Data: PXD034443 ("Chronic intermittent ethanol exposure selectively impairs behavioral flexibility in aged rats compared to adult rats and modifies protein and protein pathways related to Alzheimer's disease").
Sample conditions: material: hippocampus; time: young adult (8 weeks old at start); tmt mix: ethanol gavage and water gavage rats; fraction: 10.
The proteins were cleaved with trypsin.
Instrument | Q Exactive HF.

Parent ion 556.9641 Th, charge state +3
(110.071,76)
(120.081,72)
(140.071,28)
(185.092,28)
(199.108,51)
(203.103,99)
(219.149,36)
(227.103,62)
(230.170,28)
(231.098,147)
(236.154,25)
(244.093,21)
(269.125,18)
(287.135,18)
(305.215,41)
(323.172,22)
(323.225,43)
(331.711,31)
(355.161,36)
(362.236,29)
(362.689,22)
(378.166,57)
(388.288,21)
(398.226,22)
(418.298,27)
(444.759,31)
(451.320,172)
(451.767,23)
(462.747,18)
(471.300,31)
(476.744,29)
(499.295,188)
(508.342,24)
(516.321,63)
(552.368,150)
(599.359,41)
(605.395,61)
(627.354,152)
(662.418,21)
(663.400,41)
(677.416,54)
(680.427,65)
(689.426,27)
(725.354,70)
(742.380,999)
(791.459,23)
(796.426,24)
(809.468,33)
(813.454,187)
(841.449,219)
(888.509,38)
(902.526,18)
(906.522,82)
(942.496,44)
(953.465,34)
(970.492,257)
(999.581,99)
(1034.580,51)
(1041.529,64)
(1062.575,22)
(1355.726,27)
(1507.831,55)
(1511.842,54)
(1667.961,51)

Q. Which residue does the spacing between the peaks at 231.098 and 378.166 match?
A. The residue mass of phenylalanine (F) is 147.068, which matches the gap of 147.068.

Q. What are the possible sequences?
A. TEFVGGATPEQTK[TMTpro] - 99%

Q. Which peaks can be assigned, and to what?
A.
451.320	y1
552.368	y2
680.427	y3
809.468	y4
906.522	y5
231.098	b2
378.166	b3
662.418	y3-H2O
663.400	y3-NH3
331.711	y3-H2O++
791.459	y4-H2O
888.509	y5-H2O
444.759	y5-H2O++
203.103	a2
287.135	internal GGAT
355.161	internal PEQ
120.081	Imm-F
305.215	tag ion

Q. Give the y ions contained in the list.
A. y1, y2, y3, y4 and y5.

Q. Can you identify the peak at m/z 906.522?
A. m/z 906.522 is due to y5, that is, the last 5 residues (PEQTK), charge 1+.